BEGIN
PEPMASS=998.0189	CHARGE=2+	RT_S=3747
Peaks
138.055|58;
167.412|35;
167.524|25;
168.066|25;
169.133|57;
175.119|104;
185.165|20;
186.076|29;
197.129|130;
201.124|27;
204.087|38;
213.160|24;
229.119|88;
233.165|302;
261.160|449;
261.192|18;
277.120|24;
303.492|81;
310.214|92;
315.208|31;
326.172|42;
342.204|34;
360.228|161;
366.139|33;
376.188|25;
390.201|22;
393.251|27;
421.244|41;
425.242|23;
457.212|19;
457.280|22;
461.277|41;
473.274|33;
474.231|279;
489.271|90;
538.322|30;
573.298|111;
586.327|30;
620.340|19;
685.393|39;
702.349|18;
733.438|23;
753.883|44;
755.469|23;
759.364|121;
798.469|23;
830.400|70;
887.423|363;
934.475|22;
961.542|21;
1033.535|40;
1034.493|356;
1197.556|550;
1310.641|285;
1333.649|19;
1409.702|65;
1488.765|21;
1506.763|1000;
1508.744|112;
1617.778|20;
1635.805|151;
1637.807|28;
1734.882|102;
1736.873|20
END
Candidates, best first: {"FIVEPVIYFGAGEVPSDR": 0.99}
Mods: none
Formula: C94H139N21O27
Theoretical neutral mass: 1994.0149 Da
Precursor error: +4.2 ppm
Matched intensity: 85%
From protein: Glutathione S transferase E11, isoform A (GstE11, Q7JVZ8)
Taxon: Drosophila melanogaster
Neutral mass: 1994.023 Da
Annotation:
1506.763	y(14)
1197.556	y(11)
261.160	b(2)
887.423	y(9)
1034.493	y(10)
233.165	a(2)
1310.641	y(12)
474.231	y(4)
360.228	b(3)
1635.805	y(15)
197.129	internal PV
759.364	y(7)
573.298	y(5)
175.119	y(1)
1734.882	y(16)
310.214	internal PVI
489.271	b(4)
229.119	internal VE
830.400	y(8)
1409.702	y(13)
169.133	internal PV-CO
753.883	y(14)²⁺
326.172	internal VEP
461.277	a(4)
685.393	b(6)
342.204	internal IVE
473.274	internal PVIY
586.327	b(5)
201.124	internal VE-CO
213.160	internal IV
425.242	internal VEPV
961.542	b(8)
185.165	internal IV-CO
702.349	y(6)

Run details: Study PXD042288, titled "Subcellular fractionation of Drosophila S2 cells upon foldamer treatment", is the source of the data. Organism(s): Drosophila melanogaster. Cells were separated with a subcellular protein fractionation kit with an adapted MNase step, then digested by iST with SP3. Peptides were run on nanoLC C18 with a 50-min gradient and DDA on a Q Exactive HF or Orbitrap Exploris 480. Sample conditions: material: cultured cells; medium: Schneider's Drosophila medium; time: 48 h. The peptides come from proteins digested with trypsin. Fragment spectra were generated by HCD and measured on Q Exactive HF.